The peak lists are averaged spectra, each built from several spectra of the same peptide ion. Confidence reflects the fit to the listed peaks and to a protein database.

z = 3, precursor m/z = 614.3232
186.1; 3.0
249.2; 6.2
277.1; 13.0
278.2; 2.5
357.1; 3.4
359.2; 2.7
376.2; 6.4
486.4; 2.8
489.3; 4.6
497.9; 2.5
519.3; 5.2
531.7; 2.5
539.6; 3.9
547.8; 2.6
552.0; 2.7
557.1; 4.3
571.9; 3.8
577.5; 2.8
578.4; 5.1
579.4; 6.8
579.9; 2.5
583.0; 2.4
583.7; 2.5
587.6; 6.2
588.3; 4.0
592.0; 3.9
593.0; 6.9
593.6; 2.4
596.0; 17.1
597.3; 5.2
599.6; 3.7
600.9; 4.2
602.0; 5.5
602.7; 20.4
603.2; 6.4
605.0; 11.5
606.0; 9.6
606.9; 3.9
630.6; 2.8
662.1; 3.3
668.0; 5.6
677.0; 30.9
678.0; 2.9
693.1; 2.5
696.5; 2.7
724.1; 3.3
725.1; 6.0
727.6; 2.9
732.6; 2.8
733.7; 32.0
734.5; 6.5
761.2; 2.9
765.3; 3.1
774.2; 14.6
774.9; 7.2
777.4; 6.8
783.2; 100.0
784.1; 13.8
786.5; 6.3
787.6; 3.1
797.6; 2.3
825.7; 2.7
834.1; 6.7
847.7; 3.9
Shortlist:
#1 FEVLPLHASLNTSEQR: 99%
Modified residues: none
Calculated monoisotopic mass: 1839.9479 Da
Organism: Schizosaccharomyces pombe
Residues whose order the peaks leave open: F1-E2, P5-T12, S13-R16
Assignments: 519.3 is y4, 677.0 is y12(2+), 733.7 is y13(2+), 783.2 is y14(2+), 277.1 is b2, 376.2 is b3, 774.2 is y14-18(2+), 602.7 is b11-18(2+) or b11-17(2+)

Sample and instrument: organism=Schizosaccharomyces pombe. Ions fragmented via CID. Fragment tolerance: 0.5 m/z.